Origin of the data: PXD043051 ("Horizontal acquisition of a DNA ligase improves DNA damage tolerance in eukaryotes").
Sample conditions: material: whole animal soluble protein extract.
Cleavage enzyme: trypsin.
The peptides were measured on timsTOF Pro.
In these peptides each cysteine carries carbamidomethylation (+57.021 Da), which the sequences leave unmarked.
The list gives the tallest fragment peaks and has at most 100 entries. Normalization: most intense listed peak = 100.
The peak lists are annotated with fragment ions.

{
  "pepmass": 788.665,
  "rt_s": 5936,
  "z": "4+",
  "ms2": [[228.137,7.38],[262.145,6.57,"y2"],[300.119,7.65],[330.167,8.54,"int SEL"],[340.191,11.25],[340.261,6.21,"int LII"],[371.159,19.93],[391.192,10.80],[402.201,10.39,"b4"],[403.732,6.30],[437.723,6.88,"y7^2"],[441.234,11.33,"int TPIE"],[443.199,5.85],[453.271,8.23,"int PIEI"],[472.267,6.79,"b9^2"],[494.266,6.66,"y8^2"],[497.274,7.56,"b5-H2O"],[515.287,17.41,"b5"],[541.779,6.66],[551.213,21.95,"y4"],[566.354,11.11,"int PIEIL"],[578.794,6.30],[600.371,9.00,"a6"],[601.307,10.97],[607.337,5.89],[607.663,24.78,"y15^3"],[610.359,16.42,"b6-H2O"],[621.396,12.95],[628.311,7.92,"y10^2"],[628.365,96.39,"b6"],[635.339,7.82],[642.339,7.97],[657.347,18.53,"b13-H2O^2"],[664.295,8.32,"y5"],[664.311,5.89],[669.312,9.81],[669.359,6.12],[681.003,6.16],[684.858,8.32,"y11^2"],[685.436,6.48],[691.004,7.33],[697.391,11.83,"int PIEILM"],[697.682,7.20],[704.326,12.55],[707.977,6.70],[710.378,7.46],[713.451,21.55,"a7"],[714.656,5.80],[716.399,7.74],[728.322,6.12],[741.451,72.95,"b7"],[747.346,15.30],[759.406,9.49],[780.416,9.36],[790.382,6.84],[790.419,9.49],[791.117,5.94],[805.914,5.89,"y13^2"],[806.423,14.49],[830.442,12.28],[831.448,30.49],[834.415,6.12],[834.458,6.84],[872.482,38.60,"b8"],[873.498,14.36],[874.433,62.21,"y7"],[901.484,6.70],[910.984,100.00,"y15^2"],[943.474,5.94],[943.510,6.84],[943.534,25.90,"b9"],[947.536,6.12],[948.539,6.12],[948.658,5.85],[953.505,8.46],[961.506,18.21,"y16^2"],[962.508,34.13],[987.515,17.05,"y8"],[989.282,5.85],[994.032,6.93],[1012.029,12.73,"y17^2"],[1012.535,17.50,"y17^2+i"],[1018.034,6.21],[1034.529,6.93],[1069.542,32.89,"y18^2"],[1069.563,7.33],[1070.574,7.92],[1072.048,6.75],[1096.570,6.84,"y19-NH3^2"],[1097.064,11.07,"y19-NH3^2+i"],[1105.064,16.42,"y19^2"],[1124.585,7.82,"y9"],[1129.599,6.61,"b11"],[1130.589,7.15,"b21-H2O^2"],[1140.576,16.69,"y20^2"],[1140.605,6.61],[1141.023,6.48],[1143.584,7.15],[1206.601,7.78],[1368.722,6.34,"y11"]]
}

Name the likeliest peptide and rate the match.
GKSELIIMAADTTPIEILMHLPLLCEDK
Chance of being right: 99%

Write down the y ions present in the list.
y2, y4, y5, y7, y8, y9, y10, y11, y13, y15, y16, y17, y18, y19 and y20.

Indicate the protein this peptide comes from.
Homeobox domain-containing protein (EDS130_LOCUS26616, A0A814Y3Q5, Adineta ricciae), residues 50 to 77; number of other genes with the same peptide: 4.